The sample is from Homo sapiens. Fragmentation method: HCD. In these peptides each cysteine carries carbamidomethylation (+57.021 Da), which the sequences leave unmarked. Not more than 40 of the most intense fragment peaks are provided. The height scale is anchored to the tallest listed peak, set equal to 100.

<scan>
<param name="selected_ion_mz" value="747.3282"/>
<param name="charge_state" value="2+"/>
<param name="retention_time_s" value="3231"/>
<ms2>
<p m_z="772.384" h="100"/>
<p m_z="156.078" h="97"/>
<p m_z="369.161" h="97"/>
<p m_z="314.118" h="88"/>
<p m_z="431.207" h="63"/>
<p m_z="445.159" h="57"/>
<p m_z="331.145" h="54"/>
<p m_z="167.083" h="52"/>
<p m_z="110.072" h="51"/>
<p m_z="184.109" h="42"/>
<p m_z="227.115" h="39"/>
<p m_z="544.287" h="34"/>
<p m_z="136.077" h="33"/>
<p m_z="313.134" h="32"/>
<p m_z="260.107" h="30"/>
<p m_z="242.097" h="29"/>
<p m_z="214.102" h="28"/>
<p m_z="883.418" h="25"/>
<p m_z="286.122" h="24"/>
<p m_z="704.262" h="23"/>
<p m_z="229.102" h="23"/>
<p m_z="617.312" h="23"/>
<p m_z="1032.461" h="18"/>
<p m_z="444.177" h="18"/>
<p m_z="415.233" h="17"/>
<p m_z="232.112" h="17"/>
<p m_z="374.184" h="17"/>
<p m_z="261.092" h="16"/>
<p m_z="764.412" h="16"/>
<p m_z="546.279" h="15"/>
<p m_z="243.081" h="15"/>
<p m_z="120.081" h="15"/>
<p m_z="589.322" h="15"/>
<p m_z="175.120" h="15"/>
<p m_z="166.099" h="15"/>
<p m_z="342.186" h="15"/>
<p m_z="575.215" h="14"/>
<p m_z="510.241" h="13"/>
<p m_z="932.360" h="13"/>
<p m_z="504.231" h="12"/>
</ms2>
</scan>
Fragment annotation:
156.078,y1
227.115,y2
374.184,y3
431.207,y4
544.287,y5
772.384,y7
1032.461,y9
260.107,b2
331.145,b3
883.418,y8-H2O
242.097,b2-H2O
243.081,b2-NH3
313.134,b3-H2O
314.118,b3-NH3
444.177,b4-H2O
445.159,b4-NH3
575.215,b5-H2O
704.262,b6-H2O
932.360,b8-H2O
232.112,a2
229.102,internal PM
261.092,internal ME
342.186,internal PMI
546.279,internal PMIGF
617.312,internal PMIGFA
110.072,immonium H
120.081,immonium F
Suggested sequence: QMAMMEPMIGFAH (prob. 0.99)
Mods: none
Molecular formula: C64H100N16O17S4
Calculated mass: 1492.6335 Da
Share of listed intensity explained: 71%
Bonds covered: 9 of 12
From protein: DCC-interacting protein 13-beta (APPL2, Q8NEU8)
Location: 193-205
Organism: Homo sapiens